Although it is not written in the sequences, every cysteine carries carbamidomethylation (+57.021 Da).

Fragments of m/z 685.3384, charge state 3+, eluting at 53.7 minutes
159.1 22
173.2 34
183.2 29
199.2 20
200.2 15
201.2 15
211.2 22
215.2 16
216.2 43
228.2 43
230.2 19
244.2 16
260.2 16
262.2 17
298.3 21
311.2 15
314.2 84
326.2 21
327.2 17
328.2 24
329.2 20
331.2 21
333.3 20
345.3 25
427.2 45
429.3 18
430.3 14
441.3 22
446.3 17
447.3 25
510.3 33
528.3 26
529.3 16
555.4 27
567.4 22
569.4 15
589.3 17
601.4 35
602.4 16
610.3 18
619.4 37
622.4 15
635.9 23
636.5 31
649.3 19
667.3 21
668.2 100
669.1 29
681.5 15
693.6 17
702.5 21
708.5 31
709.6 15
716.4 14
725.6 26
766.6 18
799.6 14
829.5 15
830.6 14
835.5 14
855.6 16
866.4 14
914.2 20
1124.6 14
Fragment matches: 619.4 = y5, 766.6 = y6 +F, 1124.6 = y9 +DDK, 668.2 = y11^2 +PI, 725.6 = y12^2 +D, 855.6 = y14^2 +FI, 216.2 = b2 +TN, 345.3 = b3 +E, 173.2 = b3^2, 199.2 = b2-NH3, 328.2 = b3-NH3
Leading candidate: TNEFIDPIDDKFPM[Oxidation]SIR
Confidence in the match: 99%
Competing matches: nothing close
Modifications: oxidation on M14 | Formula: C91H140N22O30S | Calculated monoisotopic mass: 2052.9826 Da | Explained intensity: 24% | Cleavages seen: 7 of 16 | Protein's organism: Trypanosoma brucei

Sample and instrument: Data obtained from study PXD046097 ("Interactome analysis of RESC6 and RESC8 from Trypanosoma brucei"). The sample derives from Trypanosoma brucei. Sample details: strain: procyclic form 29-13; material: mitochondrial extract; extract: streptavidin pulldown of biotinylated proteins; genotype: RESC6-TurboID, RESC14 RNAi. Proteins were cut into peptides with trypsin. Peptides were fragmented with HCD and the spectra were recorded on Orbitrap Fusion Lumos. The fragment scans are low resolution (about ±0.5 m/z).